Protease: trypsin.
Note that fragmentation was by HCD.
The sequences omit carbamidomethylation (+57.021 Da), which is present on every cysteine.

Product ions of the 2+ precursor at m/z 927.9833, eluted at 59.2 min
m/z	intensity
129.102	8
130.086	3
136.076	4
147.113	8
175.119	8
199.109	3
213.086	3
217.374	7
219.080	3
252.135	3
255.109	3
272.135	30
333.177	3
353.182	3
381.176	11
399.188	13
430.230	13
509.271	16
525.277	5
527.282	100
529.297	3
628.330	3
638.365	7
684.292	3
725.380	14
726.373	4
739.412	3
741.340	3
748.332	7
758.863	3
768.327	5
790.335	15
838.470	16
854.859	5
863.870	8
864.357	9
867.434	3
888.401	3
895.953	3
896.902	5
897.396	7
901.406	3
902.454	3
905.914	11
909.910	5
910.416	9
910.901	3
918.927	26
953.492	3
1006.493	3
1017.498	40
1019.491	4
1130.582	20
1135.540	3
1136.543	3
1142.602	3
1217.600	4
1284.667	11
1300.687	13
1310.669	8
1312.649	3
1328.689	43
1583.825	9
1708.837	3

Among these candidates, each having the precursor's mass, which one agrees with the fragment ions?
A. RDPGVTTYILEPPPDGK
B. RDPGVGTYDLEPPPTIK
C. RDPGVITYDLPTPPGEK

RDPGVITYDLPTPPGEK, option C.

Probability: 99%
Annotated peaks: y1-H2O 129.102, y1-NH3 130.086, immonium Y 136.076, y1 147.113, PT internal 199.109, DP internal 213.086, PPG internal 252.135, b2-NH3 255.109, b2 272.135, y3 333.177, TPPG internal 353.182, PPGE internal 381.176, y4 430.230, y5-H2O 509.271, b5 525.277, y5 527.282, y6 628.330, b6 638.365, y7 725.380, b7 739.412, y8 838.470, y9 953.492, b9 1017.498, b10 1130.582, y11 1217.600, a12 1300.687, b12-H2O 1310.669, b12 1328.689, y15 1583.825, b16 1708.837